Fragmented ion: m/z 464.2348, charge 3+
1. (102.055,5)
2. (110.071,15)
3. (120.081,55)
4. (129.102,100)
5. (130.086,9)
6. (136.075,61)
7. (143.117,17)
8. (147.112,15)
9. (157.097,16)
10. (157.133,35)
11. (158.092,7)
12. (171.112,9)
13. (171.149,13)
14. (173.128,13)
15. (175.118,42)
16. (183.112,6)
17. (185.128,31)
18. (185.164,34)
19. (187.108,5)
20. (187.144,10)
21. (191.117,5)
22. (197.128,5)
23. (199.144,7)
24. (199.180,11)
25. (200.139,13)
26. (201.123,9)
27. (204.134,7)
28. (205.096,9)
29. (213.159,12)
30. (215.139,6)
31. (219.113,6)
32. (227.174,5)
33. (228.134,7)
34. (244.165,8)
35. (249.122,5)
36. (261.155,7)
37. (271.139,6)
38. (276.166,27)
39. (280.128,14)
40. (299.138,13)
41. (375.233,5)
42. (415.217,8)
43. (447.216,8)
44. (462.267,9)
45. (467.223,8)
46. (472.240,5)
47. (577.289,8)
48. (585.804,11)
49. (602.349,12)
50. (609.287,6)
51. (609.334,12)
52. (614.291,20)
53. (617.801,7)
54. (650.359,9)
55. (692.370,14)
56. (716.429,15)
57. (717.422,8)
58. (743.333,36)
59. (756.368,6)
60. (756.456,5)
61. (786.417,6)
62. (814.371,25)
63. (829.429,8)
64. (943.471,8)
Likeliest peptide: GVNLNHM[Oxidation]FSVTR
Match probability: 80%
Close rivals: GVNLNHMYSVTR, 15%
Fragment assignments (best match): 175.12 is y1, 276.17 is y2, 375.23 is y3, 462.27 is y4, 609.33 is y5, 756.37 is y6, 447.22 is y7(2+), 617.80 is y10(2+), 157.10 is b2, 271.14 is b3, 158.09 is y1-NH3, 692.37 is y6-CH4SO, 829.43 is y7-CH4SO, 415.22 is y7-CH4SO(2+), 943.47 is y8-CH4SO, 585.80 is y10-CH4SO(2+), 609.29 is y10-NH3(2+), 129.10 is a2, 110.07 is imm(H), 120.08 is imm(F)

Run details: Sample details: organism: Homo sapiens; material: ancient dental calculus; protein fraction: insoluble (GuHCl). Peptides were produced with trypsin as the protease.